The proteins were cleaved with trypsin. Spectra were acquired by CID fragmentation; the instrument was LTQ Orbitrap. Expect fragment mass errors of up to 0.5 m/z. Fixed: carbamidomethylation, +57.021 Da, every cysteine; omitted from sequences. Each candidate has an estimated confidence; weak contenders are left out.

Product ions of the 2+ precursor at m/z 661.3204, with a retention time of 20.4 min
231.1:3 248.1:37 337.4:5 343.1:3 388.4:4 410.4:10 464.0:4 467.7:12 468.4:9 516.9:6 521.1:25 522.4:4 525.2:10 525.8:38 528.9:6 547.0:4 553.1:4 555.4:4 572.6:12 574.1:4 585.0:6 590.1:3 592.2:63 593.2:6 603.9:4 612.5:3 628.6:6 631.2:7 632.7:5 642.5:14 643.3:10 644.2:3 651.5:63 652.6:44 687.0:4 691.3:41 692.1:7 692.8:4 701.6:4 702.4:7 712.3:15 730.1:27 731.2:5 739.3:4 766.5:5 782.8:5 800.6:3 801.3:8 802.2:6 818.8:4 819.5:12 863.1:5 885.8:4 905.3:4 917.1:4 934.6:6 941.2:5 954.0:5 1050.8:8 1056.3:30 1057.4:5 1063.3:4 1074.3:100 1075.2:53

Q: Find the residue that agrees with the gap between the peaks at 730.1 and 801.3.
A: Difference 71.2, in line with alanine (A) (residue mass 71.0).

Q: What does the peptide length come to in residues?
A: 12 amino acid residues.

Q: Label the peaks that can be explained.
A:
* 248.1 = y2
* 410.4 = y8++
* 464.0 = y4
* 467.7 = y9++
* 521.1 = y5
* 574.1 = y6-H2O
* 592.2 = y6
* 593.2 = y6 iso1
* 631.2 = b5
* 691.3 = y7
* 712.3 = b6-H2O
* 730.1 = b6
* 731.2 = b6 iso1
* 801.3 = b7
* 819.5 = y8
* 1056.3 = b10-H2O
* 1074.3 = b10
* 1075.2 = b10 iso1

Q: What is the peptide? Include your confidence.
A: [Gln->pyro-Glu]-QFEDKVAGTDTK (secure)